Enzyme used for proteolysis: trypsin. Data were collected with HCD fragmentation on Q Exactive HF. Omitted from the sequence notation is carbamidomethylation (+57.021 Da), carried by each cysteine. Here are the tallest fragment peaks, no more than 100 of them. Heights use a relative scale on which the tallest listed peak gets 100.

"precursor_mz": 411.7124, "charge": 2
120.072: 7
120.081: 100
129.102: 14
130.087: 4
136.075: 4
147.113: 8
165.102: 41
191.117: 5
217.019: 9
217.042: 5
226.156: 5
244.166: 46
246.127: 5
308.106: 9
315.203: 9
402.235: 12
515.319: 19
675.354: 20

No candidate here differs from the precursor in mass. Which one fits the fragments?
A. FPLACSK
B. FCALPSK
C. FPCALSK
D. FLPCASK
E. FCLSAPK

It's E: FCLSAPK. Number of matched b and y ions: 2 for A, 4 for B, 2 for C, 2 for D and 7 for E.

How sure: 0.99
Assigned peaks: y1 +K (147.113); y2 +P (244.166); y3 +A (315.203); y4 +S (402.235); y5 +L (515.319); y6 +C (675.354); b2 +FC (308.106); y1-H2O (129.102); y1-NH3 (130.087); y2-H2O (226.156); immonium F (120.081)